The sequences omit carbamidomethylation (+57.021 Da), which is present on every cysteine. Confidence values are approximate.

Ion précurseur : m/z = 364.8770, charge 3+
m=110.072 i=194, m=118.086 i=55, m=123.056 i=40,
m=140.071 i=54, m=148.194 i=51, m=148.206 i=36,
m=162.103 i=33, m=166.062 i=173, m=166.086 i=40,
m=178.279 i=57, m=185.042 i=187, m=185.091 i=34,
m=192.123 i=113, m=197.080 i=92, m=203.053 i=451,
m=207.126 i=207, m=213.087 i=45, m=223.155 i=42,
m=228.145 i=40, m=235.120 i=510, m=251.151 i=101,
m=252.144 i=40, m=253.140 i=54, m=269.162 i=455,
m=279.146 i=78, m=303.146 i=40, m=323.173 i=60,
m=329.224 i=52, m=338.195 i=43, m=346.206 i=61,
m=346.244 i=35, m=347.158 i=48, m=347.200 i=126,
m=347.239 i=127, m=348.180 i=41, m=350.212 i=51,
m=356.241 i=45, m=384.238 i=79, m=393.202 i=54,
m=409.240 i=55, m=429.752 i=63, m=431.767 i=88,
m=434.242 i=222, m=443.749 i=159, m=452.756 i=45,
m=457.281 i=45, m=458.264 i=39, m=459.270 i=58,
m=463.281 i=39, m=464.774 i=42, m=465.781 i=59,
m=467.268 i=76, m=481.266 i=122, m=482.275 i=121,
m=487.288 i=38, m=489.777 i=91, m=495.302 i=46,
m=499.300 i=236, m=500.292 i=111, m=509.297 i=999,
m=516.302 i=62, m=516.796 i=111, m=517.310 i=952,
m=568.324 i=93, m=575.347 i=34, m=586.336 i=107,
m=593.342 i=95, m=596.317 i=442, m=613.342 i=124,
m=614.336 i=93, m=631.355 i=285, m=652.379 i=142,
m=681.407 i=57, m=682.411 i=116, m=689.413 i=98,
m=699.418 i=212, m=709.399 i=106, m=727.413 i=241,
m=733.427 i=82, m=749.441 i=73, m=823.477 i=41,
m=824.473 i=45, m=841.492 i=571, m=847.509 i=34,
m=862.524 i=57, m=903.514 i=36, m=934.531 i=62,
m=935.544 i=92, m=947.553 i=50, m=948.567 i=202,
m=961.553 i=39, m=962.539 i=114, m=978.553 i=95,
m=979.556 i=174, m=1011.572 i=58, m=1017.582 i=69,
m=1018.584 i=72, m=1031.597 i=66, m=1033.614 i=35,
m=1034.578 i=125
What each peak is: 110.072 = imm(H) | 213.087 = b2-18 | 251.151 = y2-18 | 253.140 = z2 | 269.162 = y2 | 384.238 = int IRN | 431.767 = y7^2+ | 463.281 = z4 | 481.266 = b8^2+ | 482.275 = b4-18 | 489.777 = c8^2+ | 516.302 = c4-1 | 517.310 = c4 | 586.336 = a5 | 593.342 = y5 | 596.317 = b5-18 | 614.336 = b5 | 631.355 = c5 | 699.418 = a6 | 709.399 = b6-18 | 727.413 = b6 | 733.427 = z6 | 749.441 = y6 | 824.473 = b7 | 841.492 = c7 | 862.524 = y7 | 947.553 = z8 | 948.567 = z8+1 | 978.553 = c8
Top hit: ETIRNIPHL
Assignment confidence: 99%
Modified residues: none
Molecular formula: C48H81N15O14
Calculated monoisotopic mass: 1091.6087 Da
Error: +0.4 ppm
Explained intensity: 42%
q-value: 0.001
From protein: HAUS augmin-like complex subunit 2 (HAUS2, Q9NVX0)
Protein positions: 151-159
Measured neutral mass: 1091.609 Da

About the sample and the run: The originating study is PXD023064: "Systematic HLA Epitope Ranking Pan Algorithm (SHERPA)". The sample comes from Homo sapiens. Digestion protocol: none (no protease). MS/MS on Orbitrap Fusion Lumos, fragmentation by EThcD.